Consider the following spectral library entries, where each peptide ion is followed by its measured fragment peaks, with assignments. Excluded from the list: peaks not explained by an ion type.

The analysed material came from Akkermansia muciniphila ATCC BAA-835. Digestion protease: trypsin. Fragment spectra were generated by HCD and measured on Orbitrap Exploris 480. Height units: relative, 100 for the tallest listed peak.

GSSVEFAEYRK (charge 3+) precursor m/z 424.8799
102.055 23 immonium E
117.066 48 a2+
120.081 52 immonium F
129.102 26 y1-H2O+
136.076 23 immonium Y
145.061 38 b2+
147.113 14 y1+
159.113 100 int SV-CO
169.097 10 int SV-H2O
187.108 41 int SV
201.123 18 int VE-CO
214.082 13 b3-H2O+
229.118 19 int VE
316.150 14 int SVE
333.682 17 y5++
407.221 41 y6++
462.733 96 y7-H2O++
466.278 53 y3+
471.738 57 y7++
521.271 34 y8++
564.789 27 y9++
595.320 61 y4+
666.357 95 y5+
813.426 84 y6+
924.460 12 y7-H2O+
942.468 75 y7+
ID confidence: confident